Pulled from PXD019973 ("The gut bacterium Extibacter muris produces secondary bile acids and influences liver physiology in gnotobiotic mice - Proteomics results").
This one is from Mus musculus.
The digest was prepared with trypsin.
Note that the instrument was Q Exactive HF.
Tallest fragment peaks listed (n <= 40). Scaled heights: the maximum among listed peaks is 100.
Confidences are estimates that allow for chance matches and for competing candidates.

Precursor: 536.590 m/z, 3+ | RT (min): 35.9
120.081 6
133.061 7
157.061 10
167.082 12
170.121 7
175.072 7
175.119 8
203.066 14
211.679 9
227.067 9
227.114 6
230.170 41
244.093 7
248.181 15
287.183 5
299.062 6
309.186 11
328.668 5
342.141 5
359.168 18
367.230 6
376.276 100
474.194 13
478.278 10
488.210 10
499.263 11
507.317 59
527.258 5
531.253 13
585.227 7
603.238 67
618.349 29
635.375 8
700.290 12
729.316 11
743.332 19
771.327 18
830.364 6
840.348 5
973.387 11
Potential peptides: {"[Acetyl]-SDSRDPASDQMK[TMT6plex]": 0.99}
PTMs: acetylation on the N-terminus and a TMT 6/10/11-plex tag on K12
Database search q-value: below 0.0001
Protein match: Catalase (Cat, P24270)
Residues: 2-13
Precursor neutral mass: 1606.748 Da
Order not fixed by the main ion series: S1-R4, S8-D9
Peaks accounted for: 376.276 [y(1)], 603.238 [b(5)], 507.317 [y(2)], 230.170 [cleaved tag], 618.349 [y(3)-17], 743.332 [a(7)], 359.168 [int. DSR], 771.327 [b(7)], 203.066 [int. DS], 474.194 [int. DSRD], 700.290 [b(6)], 973.387 [b(9)], 488.210 [b(4)], 227.067 [b(2)-18], 635.375 [y(3)], 585.227 [b(5)-18], 175.072 [int. DS-28], 244.093 [int. DQ], 840.348 [b(8)-18]